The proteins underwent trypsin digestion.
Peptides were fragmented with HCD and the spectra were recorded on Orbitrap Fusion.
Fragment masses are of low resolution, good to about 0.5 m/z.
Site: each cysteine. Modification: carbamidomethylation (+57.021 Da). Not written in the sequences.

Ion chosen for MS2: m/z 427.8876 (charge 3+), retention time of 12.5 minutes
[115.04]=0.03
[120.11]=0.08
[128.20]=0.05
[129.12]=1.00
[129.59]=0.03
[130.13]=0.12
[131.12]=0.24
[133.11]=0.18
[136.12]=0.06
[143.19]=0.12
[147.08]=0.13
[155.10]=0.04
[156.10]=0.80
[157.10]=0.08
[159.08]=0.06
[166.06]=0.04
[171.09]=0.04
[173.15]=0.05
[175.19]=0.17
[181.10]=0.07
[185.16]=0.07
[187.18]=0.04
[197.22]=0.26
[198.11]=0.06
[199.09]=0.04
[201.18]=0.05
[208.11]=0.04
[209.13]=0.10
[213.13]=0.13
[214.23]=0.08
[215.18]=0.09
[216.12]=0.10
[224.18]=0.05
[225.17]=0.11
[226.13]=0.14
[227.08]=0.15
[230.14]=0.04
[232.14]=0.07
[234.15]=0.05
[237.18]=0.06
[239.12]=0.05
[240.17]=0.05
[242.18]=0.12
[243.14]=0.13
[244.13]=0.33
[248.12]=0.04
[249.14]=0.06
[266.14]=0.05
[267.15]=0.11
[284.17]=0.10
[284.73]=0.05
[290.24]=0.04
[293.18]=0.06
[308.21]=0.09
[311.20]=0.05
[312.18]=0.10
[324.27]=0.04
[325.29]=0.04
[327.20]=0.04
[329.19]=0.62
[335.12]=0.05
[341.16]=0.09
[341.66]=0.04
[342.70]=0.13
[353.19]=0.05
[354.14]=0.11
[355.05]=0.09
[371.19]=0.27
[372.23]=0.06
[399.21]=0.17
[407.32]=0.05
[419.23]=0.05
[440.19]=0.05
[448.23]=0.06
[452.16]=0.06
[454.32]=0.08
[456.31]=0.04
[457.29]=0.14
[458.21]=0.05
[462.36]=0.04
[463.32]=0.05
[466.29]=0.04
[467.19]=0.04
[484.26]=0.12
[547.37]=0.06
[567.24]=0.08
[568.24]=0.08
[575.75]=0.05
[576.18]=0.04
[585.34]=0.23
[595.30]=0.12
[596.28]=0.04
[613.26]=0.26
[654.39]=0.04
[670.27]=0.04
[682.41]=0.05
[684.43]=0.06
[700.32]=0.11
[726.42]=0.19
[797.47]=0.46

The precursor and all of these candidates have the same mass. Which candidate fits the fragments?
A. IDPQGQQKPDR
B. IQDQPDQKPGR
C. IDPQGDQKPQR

Candidate B. Matched b and y ions stand at 4 for A, 11 for B and 3 for C.

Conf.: high, 99%
Annotated peaks:
329.19	y3
797.47	y7
585.34	y5
175.19	y1
399.21	y7++
457.29	y4
242.18	b2
225.17	b2-NH3
700.32	y6
312.18	y3-NH3
215.18	y2-NH3
232.14	y2
293.18	y5++
224.18	b2-H2O
311.20	y3-H2O
458.21	y4 isotope
467.19	b4-H2O